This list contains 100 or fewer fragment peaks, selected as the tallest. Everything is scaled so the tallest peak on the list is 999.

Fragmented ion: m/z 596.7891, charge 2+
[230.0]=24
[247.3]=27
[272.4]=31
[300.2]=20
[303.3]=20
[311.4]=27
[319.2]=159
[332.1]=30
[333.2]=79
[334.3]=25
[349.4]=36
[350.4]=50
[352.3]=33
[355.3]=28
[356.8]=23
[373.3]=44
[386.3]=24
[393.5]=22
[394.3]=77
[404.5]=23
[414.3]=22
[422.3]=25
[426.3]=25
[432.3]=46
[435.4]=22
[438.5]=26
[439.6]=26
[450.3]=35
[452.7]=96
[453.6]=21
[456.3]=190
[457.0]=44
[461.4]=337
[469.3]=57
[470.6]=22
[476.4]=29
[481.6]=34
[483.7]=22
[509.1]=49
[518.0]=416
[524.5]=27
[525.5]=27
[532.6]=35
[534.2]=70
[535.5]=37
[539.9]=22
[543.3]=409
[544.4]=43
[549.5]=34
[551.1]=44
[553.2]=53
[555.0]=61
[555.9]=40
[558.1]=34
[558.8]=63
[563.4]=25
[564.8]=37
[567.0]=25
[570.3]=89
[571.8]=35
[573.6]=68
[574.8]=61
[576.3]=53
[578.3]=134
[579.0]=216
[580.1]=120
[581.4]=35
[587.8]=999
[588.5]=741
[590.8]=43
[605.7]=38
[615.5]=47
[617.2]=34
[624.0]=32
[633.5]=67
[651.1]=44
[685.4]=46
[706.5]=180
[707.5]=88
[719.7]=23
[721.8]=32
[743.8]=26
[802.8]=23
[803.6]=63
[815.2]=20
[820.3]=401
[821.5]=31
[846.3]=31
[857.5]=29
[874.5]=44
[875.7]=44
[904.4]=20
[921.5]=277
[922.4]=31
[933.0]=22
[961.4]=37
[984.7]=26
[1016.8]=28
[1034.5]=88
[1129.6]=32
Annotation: 319.2 [y3 +SGR]; 456.3 [y4 +H]; 543.3 [y5 +S]; 706.5 [y6 +Y]; 820.3 [y7 +N]; 921.5 [y8 +T]; 461.4 [y8++]; 1034.5 [y9 +L]; 518.0 [y9++]; 373.3 [b4]; 874.5 [b8]; 961.4 [b9 +S]; 904.4 [y8-NH3]; 355.3 [b4-H2O]; 469.3 [b5-H2O]; 857.5 [b8-NH3]; 587.8 [precursor-H2O++]; 544.4 [y5 M+1]; 707.5 [y6 M+1]; 821.5 [y7 M+1]; 922.4 [y8 M+1]
Top candidate: SALTNYSHSGR - 0.99
Mass error: +0.3 ppm; Bond coverage: 8 of 10; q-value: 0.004; Neutral mass: 1191.564 Da; Order not shown by the fragments: S1-A2, G10-R11

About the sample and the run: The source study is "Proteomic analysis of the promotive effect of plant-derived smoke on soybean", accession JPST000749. The sample: organism: Glycine max (soybean). Proteins were proteolysed with trypsin. These spectra were measured on LTQ Orbitrap. The fragment scans are low resolution (about ±0.5 m/z).